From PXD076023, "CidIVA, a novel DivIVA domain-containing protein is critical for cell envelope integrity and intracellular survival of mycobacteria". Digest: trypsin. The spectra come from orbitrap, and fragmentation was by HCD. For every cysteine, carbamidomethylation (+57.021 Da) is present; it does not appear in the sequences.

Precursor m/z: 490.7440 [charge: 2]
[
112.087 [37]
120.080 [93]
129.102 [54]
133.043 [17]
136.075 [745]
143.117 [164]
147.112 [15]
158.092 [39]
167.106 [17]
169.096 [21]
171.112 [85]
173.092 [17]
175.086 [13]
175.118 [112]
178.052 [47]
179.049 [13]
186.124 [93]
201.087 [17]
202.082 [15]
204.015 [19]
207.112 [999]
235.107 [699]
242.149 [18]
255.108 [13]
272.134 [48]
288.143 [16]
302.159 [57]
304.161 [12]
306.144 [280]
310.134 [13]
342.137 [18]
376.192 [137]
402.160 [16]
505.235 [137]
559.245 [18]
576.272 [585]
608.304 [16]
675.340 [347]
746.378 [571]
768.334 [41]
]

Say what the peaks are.
175.12 (y1); 376.19 (y3); 505.24 (y4); 576.27 (y5); 675.34 (y6); 746.38 (y7); 235.11 (b2); 306.14 (b3); 158.09 (y1-NH3); 272.13 (y2-NH3); 559.25 (y5-NH3); 207.11 (a2); 143.12 (int. AV-CO); 171.11 (int. AV); 173.09 (int. AE-CO); 201.09 (int. AE); 202.08 (int. SN); 242.15 (int. AVA); 402.16 (int. AESN); 112.09 (imm. R-NH3); 136.08 (imm. Y)

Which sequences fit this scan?
AYAVAESNR, 99%

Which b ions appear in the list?
b2 and b3.